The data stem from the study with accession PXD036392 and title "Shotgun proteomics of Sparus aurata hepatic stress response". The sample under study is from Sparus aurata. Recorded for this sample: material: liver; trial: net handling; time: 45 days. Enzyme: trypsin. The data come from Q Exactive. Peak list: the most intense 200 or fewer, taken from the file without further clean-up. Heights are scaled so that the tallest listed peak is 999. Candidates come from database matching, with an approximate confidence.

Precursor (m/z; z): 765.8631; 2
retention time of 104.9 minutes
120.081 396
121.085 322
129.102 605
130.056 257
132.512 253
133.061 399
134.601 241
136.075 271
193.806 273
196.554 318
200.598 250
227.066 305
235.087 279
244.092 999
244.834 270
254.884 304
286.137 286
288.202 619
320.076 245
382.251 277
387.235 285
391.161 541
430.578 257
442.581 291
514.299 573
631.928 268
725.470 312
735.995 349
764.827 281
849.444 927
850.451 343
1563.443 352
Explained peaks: 288.202: y2+ +IR, 514.299: y4+ +PE, 849.444: y7+ +SFT, 244.092: b2+ +DQ, 391.161: b3+ +F, 227.066: b2-NH3+, 120.081: Imm-F, 136.075: Imm-Y, 850.451: y7+ iso1
Matches:
#1 DQFYQSFTPEIR (confidence 90%)
Monoisotopic mass: 1529.7151 Da
Matched intensity: 42%
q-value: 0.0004
Organism: Sparus aurata
Precursor neutral mass: 1529.712 Da